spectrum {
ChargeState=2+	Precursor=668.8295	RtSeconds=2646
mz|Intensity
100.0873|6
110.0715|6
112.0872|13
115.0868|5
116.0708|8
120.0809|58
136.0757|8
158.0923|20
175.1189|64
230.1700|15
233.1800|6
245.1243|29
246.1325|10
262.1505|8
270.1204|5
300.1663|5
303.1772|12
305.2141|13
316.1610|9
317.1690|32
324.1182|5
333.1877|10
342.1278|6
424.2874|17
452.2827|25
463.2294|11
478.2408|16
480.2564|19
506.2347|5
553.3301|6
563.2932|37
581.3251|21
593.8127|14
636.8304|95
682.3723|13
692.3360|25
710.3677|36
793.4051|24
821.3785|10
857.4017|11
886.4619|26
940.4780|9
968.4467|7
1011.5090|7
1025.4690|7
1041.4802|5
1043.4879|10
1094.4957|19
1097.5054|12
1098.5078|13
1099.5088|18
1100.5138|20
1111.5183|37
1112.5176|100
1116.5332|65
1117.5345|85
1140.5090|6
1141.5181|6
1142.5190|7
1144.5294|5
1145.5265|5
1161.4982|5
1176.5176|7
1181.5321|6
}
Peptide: [+304.2071]-FEEM[+15.9949]FASR
Certainty: firm, 99%
Also possible: none in contention
Formula: C53[13C]7H90N12[15N]2O18S
Calculated monoisotopic mass: 1335.6454 Da
Precursor mass error: -0.7 ppm
Explained intensity: 49%
Observed mass: 1335.644 Da
Residues the ladder does not order: none
Interpreted peaks: 112.0872: Imm-R-NH3 | 120.0809: Imm-F | 158.0923: y(1)-NH3 | 175.1189: y(1) | 245.1243: y(2)-NH3 | 262.1505: y(2) | 305.2141: cleaved tag | 316.1610: y(3)-NH3 | 333.1877: y(3) | 424.2874: a(1) | 452.2827: b(1) | 463.2294: y(4)-NH3 | 480.2564: y(4) | 553.3301: a(2) | 563.2932: y(5)-CH4SO | 581.3251: b(2) | 636.8304: precursor-CH4SO++ | 682.3723: a(3) | 692.3360: y(6)-CH4SO | 710.3677: b(3) | 793.4051: b(4)-CH4SO | 821.3785: y(7)-CH4SO | 857.4017: b(4) | 940.4780: b(5)-CH4SO | 1011.5090: b(6)-CH4SO | 1144.5294: b(7)-H2O | 1145.5265: b(7)-H2O 13C

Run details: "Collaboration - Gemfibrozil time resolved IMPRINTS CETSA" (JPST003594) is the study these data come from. Origin (species): Homo sapiens. The proteins were cleaved with trypsin. Run on Q Exactive, fragmented with HCD.